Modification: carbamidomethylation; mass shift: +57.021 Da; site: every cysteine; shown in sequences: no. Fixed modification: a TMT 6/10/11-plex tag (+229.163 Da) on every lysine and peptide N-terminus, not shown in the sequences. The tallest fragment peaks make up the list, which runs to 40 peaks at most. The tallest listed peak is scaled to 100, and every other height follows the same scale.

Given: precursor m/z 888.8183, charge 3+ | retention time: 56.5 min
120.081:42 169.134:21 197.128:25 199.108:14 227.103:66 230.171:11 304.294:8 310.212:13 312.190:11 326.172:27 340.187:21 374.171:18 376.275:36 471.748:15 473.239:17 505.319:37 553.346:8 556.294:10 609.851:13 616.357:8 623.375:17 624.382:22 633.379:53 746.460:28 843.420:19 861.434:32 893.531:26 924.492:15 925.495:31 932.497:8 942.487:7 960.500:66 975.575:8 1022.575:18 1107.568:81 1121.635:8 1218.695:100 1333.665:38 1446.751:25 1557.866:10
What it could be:
  PGGDFGTVFPEIPVEFLQEK | 99%
Matched intensity: 86%
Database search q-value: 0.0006
Neutral mass: 2663.433 Da
Explained peaks:
* 120.081 = imm(F)
* 169.134 = PV-CO internal
* 197.128 = PV internal
* 199.108 = PE-CO internal
* 227.103 = PE internal
* 230.171 = whole tag
* 310.212 = IPV internal
* 326.172 = PVE internal
* 340.187 = PEI internal
* 374.171 = FPE internal
* 376.275 = y1
* 473.239 = VFPE internal
* 505.319 = y2
* 556.294 = b4
* 609.851 = y8^2+
* 616.357 = y3-NH3
* 633.379 = y3
* 746.460 = y4
* 843.420 = b7-H2O
* 861.434 = b7
* 893.531 = y5
* 942.487 = b8-H2O
* 960.500 = b8
* 1022.575 = y6
* 1107.568 = b9
* 1121.635 = y7
* 1218.695 = y8
* 1333.665 = b11
* 1446.751 = b12
* 1557.866 = y11

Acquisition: The material is from Rattus norvegicus. The protease used was trypsin. The measurements used Q Exactive HF as the mass spectrometer and HCD for fragmentation.